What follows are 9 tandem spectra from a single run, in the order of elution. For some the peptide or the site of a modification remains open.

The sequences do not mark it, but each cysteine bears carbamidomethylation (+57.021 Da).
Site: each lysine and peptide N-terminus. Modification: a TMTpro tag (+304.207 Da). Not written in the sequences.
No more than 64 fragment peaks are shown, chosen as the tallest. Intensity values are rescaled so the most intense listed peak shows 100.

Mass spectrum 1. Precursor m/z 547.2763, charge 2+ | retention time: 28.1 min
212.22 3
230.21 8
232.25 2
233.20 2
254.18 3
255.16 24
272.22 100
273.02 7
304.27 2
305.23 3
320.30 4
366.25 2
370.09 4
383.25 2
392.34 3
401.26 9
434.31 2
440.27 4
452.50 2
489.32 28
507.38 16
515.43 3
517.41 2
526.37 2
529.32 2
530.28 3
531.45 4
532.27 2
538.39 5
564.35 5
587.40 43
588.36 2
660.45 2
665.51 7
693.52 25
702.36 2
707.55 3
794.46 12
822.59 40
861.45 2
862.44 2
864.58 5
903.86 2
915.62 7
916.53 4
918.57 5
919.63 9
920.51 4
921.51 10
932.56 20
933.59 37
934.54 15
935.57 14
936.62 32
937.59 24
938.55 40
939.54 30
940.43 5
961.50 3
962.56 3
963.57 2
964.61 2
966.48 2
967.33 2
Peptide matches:
1. SN[+0.9840]GEEPR (confidence 99%)
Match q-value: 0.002
Order not fixed by the main ion series: none
Peaks accounted for: 254.18 y2-H2O, 255.16 y2-NH3, 272.22 y2, 392.34 b1, 401.26 y3, 489.32 b2-H2O, 507.38 b2, 530.28 y4, 538.39 precursor-H2O²⁺, 564.35 b3, 587.40 y5, 588.36 y5 M+1, 665.51 a4, 693.52 b4, 702.36 y6, 794.46 a5, 822.59 b5, 919.63 b6, 920.51 b6 M+1

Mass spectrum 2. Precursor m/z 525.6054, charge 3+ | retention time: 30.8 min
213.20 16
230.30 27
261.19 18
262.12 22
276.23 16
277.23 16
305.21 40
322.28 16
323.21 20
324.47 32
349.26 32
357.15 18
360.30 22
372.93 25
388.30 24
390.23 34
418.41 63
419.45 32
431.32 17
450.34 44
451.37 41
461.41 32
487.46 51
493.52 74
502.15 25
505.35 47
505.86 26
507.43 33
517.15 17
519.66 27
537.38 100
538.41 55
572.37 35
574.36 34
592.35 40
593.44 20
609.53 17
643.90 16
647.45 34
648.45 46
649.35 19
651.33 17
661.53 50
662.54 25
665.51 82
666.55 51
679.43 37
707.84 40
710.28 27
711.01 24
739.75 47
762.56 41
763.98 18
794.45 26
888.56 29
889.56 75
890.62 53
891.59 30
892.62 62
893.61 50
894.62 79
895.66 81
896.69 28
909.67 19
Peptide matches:
1. LSSSTEQSTSSR isolated at M+1 (confidence 99%)
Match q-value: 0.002
Order not fixed by the main ion series: S11-R12
Peaks accounted for: 262.12 y2, 349.26 y3, 418.41 b1, 450.34 y4, 505.35 b2, 537.38 y5, 592.35 b3, 593.44 b3 M+1, 665.51 y6, 679.43 b4, 794.45 y7, 895.66 y8, 896.69 y8 M+1, 909.67 b6

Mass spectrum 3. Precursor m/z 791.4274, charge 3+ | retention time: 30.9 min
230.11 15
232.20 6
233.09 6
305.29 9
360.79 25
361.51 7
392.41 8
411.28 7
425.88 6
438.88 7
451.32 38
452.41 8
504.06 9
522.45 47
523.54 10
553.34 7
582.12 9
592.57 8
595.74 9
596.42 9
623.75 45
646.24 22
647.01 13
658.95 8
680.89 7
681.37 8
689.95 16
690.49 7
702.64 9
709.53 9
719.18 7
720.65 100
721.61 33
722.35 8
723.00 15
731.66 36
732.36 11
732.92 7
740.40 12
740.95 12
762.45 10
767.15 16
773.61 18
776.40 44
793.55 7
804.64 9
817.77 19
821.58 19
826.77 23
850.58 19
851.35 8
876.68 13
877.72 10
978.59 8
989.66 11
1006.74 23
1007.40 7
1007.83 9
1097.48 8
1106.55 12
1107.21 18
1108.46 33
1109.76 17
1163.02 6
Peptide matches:
1. RSAEEEPSTSTATPTAK isolated at M+1 (confidence 99%)
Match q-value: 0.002
Order not fixed by the main ion series: R1-E6, P7-S10
Peaks accounted for: 411.28 y5²⁺, 451.32 y1, 452.41 y1 M+1, 504.06 b6²⁺, 522.45 y2, 523.54 y2 M+1, 623.75 y3, 680.89 b10-H2O²⁺, 689.95 b10²⁺, 702.64 y4-H2O, 720.65 y4, 721.61 y4 M+1, 731.66 b11-H2O²⁺ or b4-NH3, 740.40 b11²⁺, 767.15 b12-H2O²⁺, 804.64 y5-NH3, 817.77 b13-H2O²⁺, 821.58 y5, 826.77 b13²⁺, 978.59 a6, 989.66 b6-NH3, 1006.74 b6

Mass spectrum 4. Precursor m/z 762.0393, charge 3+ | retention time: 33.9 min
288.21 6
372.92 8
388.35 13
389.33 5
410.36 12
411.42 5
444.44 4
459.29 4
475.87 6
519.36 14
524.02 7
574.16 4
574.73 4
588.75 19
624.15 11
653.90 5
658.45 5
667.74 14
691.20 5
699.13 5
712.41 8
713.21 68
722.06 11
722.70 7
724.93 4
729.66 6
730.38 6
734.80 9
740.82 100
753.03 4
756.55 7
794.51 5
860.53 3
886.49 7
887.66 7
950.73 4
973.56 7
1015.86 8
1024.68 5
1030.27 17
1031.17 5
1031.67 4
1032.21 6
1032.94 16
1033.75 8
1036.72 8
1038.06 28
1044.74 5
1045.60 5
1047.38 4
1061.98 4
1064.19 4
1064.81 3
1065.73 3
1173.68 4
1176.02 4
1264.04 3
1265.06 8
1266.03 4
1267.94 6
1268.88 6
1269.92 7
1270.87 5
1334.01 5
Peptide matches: no peptide assigned

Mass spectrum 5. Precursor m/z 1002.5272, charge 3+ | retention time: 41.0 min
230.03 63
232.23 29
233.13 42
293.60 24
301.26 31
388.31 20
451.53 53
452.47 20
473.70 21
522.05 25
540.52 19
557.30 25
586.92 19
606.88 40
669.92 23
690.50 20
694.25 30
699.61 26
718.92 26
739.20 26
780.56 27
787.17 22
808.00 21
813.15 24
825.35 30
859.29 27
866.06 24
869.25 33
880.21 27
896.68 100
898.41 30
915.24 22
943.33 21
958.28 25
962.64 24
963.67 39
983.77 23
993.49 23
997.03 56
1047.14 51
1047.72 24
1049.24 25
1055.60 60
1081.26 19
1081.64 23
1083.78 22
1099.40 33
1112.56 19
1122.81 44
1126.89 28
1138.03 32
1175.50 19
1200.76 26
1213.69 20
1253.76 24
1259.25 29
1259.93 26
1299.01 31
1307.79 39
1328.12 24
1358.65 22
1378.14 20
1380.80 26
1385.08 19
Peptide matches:
1. SQSSMAPEEEQVANKAEEK isolated at M+1 (confidence 70%)
2. SQSSMAPEEEQ[+0.9840]VANKAEEK (confidence 10%)
3. SQSSMAPEEEQVAN[+0.9840]KAEEK (confidence 5%)
Peaks accounted for for the first candidate: 451.53 y1, 452.47 y1 M+1, 606.88 y5²⁺, 694.25 b4, 699.61 y7²⁺, 780.56 y4, 813.15 y9²⁺, 825.35 b5, 896.68 b6, 993.49 b7, 1122.81 b8, 1380.80 b10

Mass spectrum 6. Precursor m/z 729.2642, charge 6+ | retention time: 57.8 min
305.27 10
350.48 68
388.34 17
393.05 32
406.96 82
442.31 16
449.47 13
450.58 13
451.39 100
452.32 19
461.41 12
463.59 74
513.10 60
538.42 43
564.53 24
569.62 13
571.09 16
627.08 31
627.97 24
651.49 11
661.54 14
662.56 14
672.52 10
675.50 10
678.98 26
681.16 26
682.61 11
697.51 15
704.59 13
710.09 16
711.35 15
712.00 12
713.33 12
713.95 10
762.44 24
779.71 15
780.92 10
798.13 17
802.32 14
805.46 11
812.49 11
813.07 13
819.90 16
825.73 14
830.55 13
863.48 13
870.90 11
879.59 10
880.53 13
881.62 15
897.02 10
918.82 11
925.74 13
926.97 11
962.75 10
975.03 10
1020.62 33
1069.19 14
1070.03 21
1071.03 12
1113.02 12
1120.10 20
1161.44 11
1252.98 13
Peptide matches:
1. HEQILVLDPPSDLKFKGPFTDVVTTNLK isolated at M+2 (confidence 95%)
Order not fixed by the main ion series: E2-Q3, P10-L13, K14-V23, T25-N26
Peaks accounted for: 350.48 b3²⁺, 406.96 b4²⁺, 442.31 b1, 451.39 y1, 452.32 y1 M+1, 463.59 b5²⁺, 513.10 b6²⁺, 564.53 y2, 569.62 b7²⁺, 627.08 b8²⁺, 675.50 b9²⁺, 779.71 y4, 812.49 b4, 880.53 y5, 881.62 b13²⁺, 925.74 b5

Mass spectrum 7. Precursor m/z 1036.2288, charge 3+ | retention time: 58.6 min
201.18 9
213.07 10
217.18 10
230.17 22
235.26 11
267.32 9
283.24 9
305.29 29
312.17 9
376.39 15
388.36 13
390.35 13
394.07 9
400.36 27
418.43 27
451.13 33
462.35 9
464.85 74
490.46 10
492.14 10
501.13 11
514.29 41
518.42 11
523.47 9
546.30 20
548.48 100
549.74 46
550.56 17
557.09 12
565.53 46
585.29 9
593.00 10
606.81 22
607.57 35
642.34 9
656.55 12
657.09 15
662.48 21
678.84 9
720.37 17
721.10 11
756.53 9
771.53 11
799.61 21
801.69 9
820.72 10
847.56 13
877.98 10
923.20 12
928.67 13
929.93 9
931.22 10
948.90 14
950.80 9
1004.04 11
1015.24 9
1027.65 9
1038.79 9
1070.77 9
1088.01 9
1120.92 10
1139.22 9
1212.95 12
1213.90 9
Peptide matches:
1. LFPHEVANVQPVLDM[+15.9949]FTGQNPK isolated at M+1 (confidence 99%)
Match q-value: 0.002
Order not fixed by the main ion series: P3-H4, N8-V9, Q10-T17, G18-Q19, P21-K22
Peaks accounted for: 390.35 a1, 400.36 b4²⁺, 418.43 b1, 464.85 b5²⁺, 514.29 b6²⁺, 548.48 y2, 549.74 b7²⁺, 565.53 b2, 656.55 b9²⁺, 662.48 y3, 799.61 b4, 847.56 y5, 928.67 b5, 1027.65 b6, 1070.77 a7 or b16-H2O²⁺

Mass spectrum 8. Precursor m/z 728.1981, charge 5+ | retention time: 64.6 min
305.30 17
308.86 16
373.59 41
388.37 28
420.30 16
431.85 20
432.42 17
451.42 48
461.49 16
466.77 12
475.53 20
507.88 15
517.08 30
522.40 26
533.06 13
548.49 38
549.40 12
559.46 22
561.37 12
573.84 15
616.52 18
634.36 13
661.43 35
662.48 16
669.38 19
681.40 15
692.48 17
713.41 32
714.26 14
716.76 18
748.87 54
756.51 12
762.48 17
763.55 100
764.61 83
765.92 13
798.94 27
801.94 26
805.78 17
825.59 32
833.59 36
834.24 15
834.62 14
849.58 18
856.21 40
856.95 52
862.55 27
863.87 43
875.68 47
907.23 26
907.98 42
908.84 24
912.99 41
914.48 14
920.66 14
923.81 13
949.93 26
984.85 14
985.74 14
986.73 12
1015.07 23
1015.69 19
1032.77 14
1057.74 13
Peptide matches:
1. DLTEVSTLKDLFGLASSEHDLSM[+15.9949]AK isolated at M+1 (confidence 99%)
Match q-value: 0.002
Order not fixed by the main ion series: L2-E4, S6-L8, K9-D10, G13-E18, H19-L21, S22-M23
Peaks accounted for: 420.30 b1, 451.42 y1, 522.40 y2, 561.37 y7²⁺, 669.38 y3 or y9²⁺, 756.51 y4, 763.55 b4, 825.59 y17³⁺, 833.59 y13²⁺, 856.21 b10²⁺, 862.55 b5, 907.23 y14²⁺

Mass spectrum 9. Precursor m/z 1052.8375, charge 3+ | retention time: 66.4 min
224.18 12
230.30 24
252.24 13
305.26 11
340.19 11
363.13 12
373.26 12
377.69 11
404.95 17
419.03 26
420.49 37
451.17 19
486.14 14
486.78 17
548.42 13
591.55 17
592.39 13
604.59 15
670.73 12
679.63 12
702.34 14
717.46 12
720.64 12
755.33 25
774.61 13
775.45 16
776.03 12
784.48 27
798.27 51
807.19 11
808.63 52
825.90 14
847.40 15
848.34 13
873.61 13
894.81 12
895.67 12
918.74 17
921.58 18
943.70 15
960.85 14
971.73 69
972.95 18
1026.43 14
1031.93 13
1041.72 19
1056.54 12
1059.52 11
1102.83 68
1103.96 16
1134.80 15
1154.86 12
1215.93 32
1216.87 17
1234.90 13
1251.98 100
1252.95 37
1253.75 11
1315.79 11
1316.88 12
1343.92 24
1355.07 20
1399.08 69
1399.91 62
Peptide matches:
1. DQMEYMLQNHVFPLFSSELGYM[+15.9949]R isolated at M+1 (confidence 98%)
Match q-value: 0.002
Order not fixed by the main ion series: N9-H10, V11-F12, P13-L14, F15-S17, E18-R23
Peaks accounted for: 420.49 b1, 548.42 b2, 679.63 b3, 784.48 y6, 798.27 b10²⁺, 808.63 b4, 943.70 a5, 960.85 b13-H2O²⁺, 971.73 b5, 1026.43 b14²⁺, 1102.83 b6, 1103.96 b6 M+1, 1215.93 b7, 1216.87 b7 M+1, 1315.79 y11, 1343.92 b8

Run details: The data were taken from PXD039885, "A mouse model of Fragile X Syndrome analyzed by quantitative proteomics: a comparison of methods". Material from Mus musculus was analysed. Experimental condition: material: cerebellum; tmt mix: wild type and Fmr1 knockout. Proteolytic enzyme: trypsin. Measured on Orbitrap Eclipse (HCD). Fragment tolerance: 0.5 m/z.